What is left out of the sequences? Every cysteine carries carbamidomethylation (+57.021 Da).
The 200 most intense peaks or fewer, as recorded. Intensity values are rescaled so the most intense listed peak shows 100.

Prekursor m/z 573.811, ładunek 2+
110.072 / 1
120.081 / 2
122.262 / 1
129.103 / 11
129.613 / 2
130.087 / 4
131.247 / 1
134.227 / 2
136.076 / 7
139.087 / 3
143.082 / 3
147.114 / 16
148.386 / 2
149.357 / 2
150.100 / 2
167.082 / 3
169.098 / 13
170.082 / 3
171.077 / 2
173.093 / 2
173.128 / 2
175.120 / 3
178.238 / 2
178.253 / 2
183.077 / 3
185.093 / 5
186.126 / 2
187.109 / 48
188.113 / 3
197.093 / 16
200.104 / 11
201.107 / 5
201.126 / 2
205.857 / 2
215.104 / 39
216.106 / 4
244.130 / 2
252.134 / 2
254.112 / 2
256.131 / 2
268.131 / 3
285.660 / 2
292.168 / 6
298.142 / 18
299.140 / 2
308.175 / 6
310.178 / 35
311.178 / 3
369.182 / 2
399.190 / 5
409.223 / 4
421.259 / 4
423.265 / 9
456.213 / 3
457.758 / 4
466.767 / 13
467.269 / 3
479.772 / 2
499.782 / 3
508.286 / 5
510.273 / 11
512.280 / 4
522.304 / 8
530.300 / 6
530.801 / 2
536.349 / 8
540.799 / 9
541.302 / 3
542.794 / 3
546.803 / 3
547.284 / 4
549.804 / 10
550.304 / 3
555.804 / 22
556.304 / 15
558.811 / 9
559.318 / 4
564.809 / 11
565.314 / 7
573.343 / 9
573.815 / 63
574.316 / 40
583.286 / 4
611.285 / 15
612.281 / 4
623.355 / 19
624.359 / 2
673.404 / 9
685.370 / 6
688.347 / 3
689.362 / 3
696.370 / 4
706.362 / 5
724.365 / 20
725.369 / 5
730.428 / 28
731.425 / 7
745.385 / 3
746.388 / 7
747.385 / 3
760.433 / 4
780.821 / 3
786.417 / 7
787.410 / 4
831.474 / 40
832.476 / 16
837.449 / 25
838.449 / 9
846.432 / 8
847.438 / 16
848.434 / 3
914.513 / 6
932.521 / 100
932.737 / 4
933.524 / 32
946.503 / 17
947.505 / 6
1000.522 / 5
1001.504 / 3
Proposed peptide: KEHSEILYK (0.98)
Mods: none
Formula: C52H83N13O16
Residues whose order the peaks leave open: K1-E5
Labelled peaks: imm H (110.07); y1-H2O (129.10); y1-NH3 (130.09); imm Y (136.08); y1 (147.11); y2-H2O (292.17); y2 (310.18); y3 (423.27); y4 (536.35); prec-H2O++ (564.81); prec-H2O++ 13C (565.31); prec++ (573.82); prec++ 13C (574.32); a5 (583.29); b5 (611.29); a6 (696.37); b6-H2O (706.36); b6 (724.37); b6 13C (725.37); b7 (837.45); b7 13C (838.45); b8 (1000.52); y8-NH3 (1001.50)

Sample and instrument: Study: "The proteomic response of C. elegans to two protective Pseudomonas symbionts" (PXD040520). Taxon: Caenorhabditis elegans. Sample conditions: material: whole body; genotype: wild type; treatment: Escherichia coli OP50 (control); time: 12 h post L4 (young adult); medium: peptone-free medium plates. Proteins were subjected to digestion with trypsin. Instrument: Orbitrap Fusion Lumos, HCD.